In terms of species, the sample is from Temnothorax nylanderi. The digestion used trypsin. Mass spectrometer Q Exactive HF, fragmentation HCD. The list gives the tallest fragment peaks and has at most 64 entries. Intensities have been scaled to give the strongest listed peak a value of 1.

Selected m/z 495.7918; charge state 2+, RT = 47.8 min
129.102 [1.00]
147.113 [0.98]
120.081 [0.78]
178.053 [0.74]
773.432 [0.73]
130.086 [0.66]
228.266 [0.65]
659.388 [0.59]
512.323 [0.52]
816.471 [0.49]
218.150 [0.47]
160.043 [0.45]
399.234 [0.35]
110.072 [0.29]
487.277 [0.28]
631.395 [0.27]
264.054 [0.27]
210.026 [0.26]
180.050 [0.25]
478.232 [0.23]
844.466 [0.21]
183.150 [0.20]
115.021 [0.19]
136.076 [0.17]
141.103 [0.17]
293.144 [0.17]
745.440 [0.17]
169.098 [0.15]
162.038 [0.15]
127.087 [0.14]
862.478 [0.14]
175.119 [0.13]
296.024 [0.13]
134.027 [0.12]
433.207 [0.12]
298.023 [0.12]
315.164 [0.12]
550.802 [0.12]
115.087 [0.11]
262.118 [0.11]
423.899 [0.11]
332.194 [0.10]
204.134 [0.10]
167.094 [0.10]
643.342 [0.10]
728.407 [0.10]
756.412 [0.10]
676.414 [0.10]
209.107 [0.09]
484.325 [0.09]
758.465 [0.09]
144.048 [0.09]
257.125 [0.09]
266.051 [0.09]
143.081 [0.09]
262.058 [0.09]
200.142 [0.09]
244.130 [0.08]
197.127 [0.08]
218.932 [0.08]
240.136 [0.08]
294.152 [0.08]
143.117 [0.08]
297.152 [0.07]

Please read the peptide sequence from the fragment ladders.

The precursor ion at m/z 495.7918 carries charge 2+, so its neutral mass is 989.569 Da.

y ions, from the C-terminus, starting at water plus a proton (19.018):
y1 147.113: +128.095 = K
y2 218.150: +71.037 = A
y3 332.194: +114.044 = N
Last y ion to MH+: 658.38 = a stretch that the mass alone does not identify

With a proton (1.007) as the starting point, the b ladder from the N-terminus reads:
b? 399.234: +398.227 = a stretch that the mass alone does not identify
b? 512.323: +113.089 = L/I
b? 659.388: +147.065 = F
b? 773.432: +114.044 = N
b? 844.466: +71.034 = A
MH+ less water exceeds the last b ion by 128.10, corresponding to K

Combined: (398.227 Da)LFNAK. These steps give only the mass of each gap. L = Leu or Ile.

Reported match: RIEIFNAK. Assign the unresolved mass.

398.227 = RIE (calculated 398.228)
Peptide mass: 989.566 Da (calculated).

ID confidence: 99%
Annotation:
y1-H2O	129.102
y1	147.113
F immonium	120.081
b6	773.432
y1-NH3	130.086
b5	659.388
b4	512.323
y7-H2O	816.471
y2	218.150
b3	399.234
precursor-NH3++	487.277
a5	631.395
b7	844.466
a6	745.440
y3-NH3	315.164
internal FN	262.118
y3	332.194
b6-NH3	756.412
a4	484.325
y4++	240.136